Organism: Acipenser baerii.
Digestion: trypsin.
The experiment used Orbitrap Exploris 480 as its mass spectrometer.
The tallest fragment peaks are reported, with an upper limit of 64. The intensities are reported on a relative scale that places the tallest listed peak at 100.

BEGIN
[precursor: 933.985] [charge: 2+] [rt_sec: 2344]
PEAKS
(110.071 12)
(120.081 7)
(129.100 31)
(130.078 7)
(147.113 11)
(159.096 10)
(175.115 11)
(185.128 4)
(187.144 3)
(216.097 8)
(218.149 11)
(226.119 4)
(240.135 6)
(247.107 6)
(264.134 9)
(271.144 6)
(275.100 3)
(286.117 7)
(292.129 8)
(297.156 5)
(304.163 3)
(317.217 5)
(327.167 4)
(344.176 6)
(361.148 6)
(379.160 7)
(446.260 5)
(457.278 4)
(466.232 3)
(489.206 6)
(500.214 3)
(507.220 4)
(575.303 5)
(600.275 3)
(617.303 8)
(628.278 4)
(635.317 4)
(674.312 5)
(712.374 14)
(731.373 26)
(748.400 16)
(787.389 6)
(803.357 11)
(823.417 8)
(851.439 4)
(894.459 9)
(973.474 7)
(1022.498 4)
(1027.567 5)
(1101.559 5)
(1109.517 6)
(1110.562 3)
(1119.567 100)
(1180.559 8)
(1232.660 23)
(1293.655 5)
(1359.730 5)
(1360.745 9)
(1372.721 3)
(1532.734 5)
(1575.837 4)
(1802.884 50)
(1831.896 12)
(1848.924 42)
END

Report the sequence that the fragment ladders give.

For precursor m/z 933.985 and charge 2+: neutral mass 1865.955 Da.

y ladder (C-terminus first), start = water + proton (19.018):
y1 147.113: +128.095 = K
y2 218.149: +71.036 = A
y3 317.217: +99.068 = V
y4 446.260: +129.043 = E
y5 575.303: +129.043 = E
y7 823.417: +248.114 = a gap that fits F + T (order open)
y8 894.459: +71.042 = A
y10 1119.567: +225.108 = a gap that fits P + Q (order open)
y11 1232.660: +113.093 = L/I
y12 1360.745: +128.085 = K
y14 1575.837: +215.092 = a gap that fits N + T, or Q + S (order open)
Between the last y ion and the whole peptide (MH+): 291.13 = a gap that fits Q + Y (order open)

b ladder as read from the N-terminus, with a proton (1.007) as the base:
b2 292.129: +291.122 = a gap that fits Q + Y (order open)
b3 379.160: +87.031 = S
b4 507.220: +128.060 = Q
b5 635.317: +128.097 = K
b6 748.400: +113.083 = L/I

What the steps support is {291.122}SQKL{225.108}A{248.114}EEVAK; they leave the rest open. Read L as L or I.

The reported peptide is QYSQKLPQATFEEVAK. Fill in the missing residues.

QY weighs 291.122, for the gap of 291.122.
PQ weighs 225.111, for the gap of 225.108.
TF weighs 248.116, for the gap of 248.114.
The whole peptide comes to 1865.952 Da, against 1865.955 measured.

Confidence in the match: 0.99
Fragment assignments: 120.081 (immonium F); 147.113 (y1); 216.097 (internal SQ); 218.149 (y2); 226.119 (internal PQ); 264.134 (a2); 275.100 (b2-NH3); 292.129 (b2); 297.156 (internal PQA); 317.217 (y3); 361.148 (b3-H2O); 379.160 (b3); 446.260 (y4); 457.278 (internal SQKL); 489.206 (b4-H2O); 507.220 (b4); 575.303 (y5); 617.303 (b5-H2O); 635.317 (b5); 674.312 (internal PQATFE); 731.373 (b6-NH3); 748.400 (b6); 823.417 (y7); 894.459 (y8); 1101.559 (y10-H2O); 1119.567 (y10); 1232.660 (y11); 1360.745 (y12); 1532.734 (b13-H2O); 1575.837 (y14)